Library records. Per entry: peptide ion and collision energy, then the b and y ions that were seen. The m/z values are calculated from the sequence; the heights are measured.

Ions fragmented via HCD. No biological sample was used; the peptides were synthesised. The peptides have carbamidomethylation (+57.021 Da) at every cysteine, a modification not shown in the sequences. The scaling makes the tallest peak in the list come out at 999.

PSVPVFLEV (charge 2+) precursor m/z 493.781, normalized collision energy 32
627.350;999 = b6
480.282;755 = b5
381.213;430 = b4
247.129;241 = y2
118.086;916 = y1

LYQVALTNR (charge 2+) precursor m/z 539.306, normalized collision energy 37
964.521;133 = y8
801.458;724 = y7
673.399;850 = y6
574.331;999 = y5
503.294;304 = y4
405.213;153 = b3
390.210;289 = y3
289.162;71 = y2
277.155;188 = b2
252.150;7 = y4 2+
175.119;161 = y1

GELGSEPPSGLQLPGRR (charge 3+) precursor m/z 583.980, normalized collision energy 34
1177.680;3 = y11
1080.627;14 = y10
983.574;6 = y9
896.542;2 = y8
839.521;3 = y7
782.434;120 = y15 2+
725.892;448 = y14 2+
697.381;131 = y13 2+
653.865;54 = y12 2+
598.378;8 = y5
589.344;999 = y11 2+
573.251;4 = b6
540.817;162 = y10 2+
492.291;20 = y9 2+
485.294;32 = y4
448.775;10 = y8 2+
444.209;5 = b5
420.264;2 = y7 2+
363.722;3 = y6 2+
357.177;12 = b4
300.155;27 = b3
299.693;2 = y5 2+
187.071;164 = b2
175.119;97 = y1

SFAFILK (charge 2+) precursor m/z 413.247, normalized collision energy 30
738.455;79 = y6
591.386;999 = y5
520.349;184 = y4
453.213;14 = b4
373.281;100 = y3
369.731;36 = y6 2+
306.145;61 = b3
296.197;28 = y5 2+
260.197;263 = y2
235.108;254 = b2
147.113;120 = y1

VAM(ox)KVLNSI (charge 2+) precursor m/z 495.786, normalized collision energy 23
891.497;448 = y8
859.471;321 = b8
820.460;907 = y7
772.439;443 = b7
673.424;335 = y6
658.396;501 = b6
545.312;292 = b5
446.261;999 = y4
446.252;999 = y8 2+
430.239;565 = b8 2+
410.733;231 = y7 2+
386.723;100 = b7 2+
333.177;329 = y3
329.701;7 = b6 2+
318.148;190 = b3
219.134;778 = y2
171.113;786 = b2
132.102;297 = y1

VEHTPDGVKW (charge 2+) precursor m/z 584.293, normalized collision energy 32
1068.511;57 = y9
963.489;125 = b9
939.468;346 = y8
835.394;916 = b8
802.409;537 = y7
736.326;370 = b7
701.362;999 = y6
679.305;132 = b6
604.309;62 = y5
534.759;147 = y9 2+
489.282;226 = y4
482.248;84 = b9 2+
470.238;791 = y8 2+
467.225;881 = b4
366.177;653 = b3
333.192;924 = y2
229.118;188 = b2
205.097;369 = y1

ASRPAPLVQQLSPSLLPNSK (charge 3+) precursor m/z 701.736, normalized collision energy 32
1311.727;13 = y12
1248.706;66 = b12
1183.668;36 = y11
1161.674;42 = b11
1055.609;117 = y10
1048.590;130 = b10
942.525;311 = y9
920.531;194 = b9
855.493;515 = y8
792.473;513 = b8
758.441;94 = y7
693.404;495 = b7
671.409;62 = y6
624.857;46 = b12 2+
581.341;106 = b11 2+
580.320;15 = b6
558.325;161 = y5
524.799;198 = b10 2+
483.267;141 = b5
471.766;46 = y9 2+
460.769;159 = b9 2+
445.241;999 = y4
428.250;200 = y8 2+
396.740;179 = b8 2+
348.188;35 = y3
347.206;61 = b7 2+
315.178;59 = b3
290.664;84 = b6 2+
234.145;57 = y2
159.076;5 = b2
147.113;28 = y1

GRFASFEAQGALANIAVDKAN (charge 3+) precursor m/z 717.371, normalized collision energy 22
1306.654;46 = b13
1235.617;60 = b12
1156.632;89 = y12
1122.533;153 = b11
1099.611;19 = y11
1051.496;31 = b10
1028.573;109 = y10
1009.526;493 = b20 2+
994.474;109 = b9
974.008;113 = b19 2+
915.489;295 = y9
909.960;134 = b18 2+
866.416;112 = b8
852.447;145 = b17 2+
844.452;395 = y8
802.913;204 = b16 2+
795.378;112 = b7
767.394;791 = b15 2+
730.409;193 = y7
710.852;434 = b14 2+
678.367;31 = y14 2+
666.336;48 = b6
653.831;396 = b13 2+
642.849;41 = y13 2+
618.312;687 = b12 2+
617.325;999 = y6
578.820;36 = y12 2+
561.770;589 = b11 2+
550.309;19 = y11 2+
546.288;374 = y5
526.251;245 = b10 2+
519.267;48 = b5
514.790;80 = y10 2+
497.741;155 = b9 2+
458.248;43 = y9 2+
447.220;321 = y4
433.711;132 = b8 2+
432.235;26 = b4
422.730;59 = y8 2+
398.193;24 = b7 2+
365.708;25 = y7 2+
332.193;99 = y3
204.098;124 = y2
133.061;363 = y1

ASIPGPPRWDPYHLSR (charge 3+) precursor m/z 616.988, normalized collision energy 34
1077.548;21 = b10
1073.516;24 = y8
889.460;21 = y15 2+
887.437;20 = y7
845.944;26 = y14 2+
789.402;999 = y13 2+
772.410;526 = y6
740.876;296 = y12 2+
712.365;172 = y11 2+
675.357;31 = y5
663.839;45 = y10 2+
512.294;104 = y4
386.709;101 = y6 2+
375.235;45 = y3
338.182;13 = y5 2+
272.160;54 = b3
262.151;34 = y2
256.651;52 = y4 2+
175.119;147 = y1
159.076;50 = b2